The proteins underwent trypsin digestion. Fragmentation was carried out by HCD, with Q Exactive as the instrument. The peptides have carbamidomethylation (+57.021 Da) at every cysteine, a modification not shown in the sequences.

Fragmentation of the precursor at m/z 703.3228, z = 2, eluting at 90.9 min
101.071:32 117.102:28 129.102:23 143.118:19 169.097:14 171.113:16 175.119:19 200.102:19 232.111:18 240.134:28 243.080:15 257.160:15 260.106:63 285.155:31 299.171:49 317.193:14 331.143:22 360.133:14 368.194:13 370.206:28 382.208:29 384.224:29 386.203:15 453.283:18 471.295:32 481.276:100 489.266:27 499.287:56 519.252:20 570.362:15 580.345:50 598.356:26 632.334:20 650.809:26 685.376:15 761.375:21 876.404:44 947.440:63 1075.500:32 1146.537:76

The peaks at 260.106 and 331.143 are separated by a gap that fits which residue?
Gap: 71.037 | Match: alanine (A) | Residue mass: 71.037

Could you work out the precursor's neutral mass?
1404.631 Da, from (m/z − 1.00728) × 2.

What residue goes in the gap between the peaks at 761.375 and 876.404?
Spacing 115.029 -> aspartate (D), residue mass 115.027.

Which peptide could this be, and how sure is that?
VCAQADELSDAAR (prob. 99%)

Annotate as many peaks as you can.
175.119 -> y1, 317.193 -> y3, 519.252 -> y5, 632.334 -> y6, 761.375 -> y7, 876.404 -> y8, 947.440 -> y9, 1075.500 -> y10, 1146.537 -> y11, 260.106 -> b2, 331.143 -> b3, 232.111 -> a2, 360.133 -> internal CAQ, 101.071 -> immonium Q

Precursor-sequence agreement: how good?
The m/z calculates to 703.3224, so the error is +0.5 ppm.

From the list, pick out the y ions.
y1, y3, y5, y6, y7, y8, y9, y10 and y11.

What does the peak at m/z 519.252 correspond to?
The ion y5 gives the peak at m/z 519.252; it corresponds to the last 5 residues (SDAAR), charge 1+.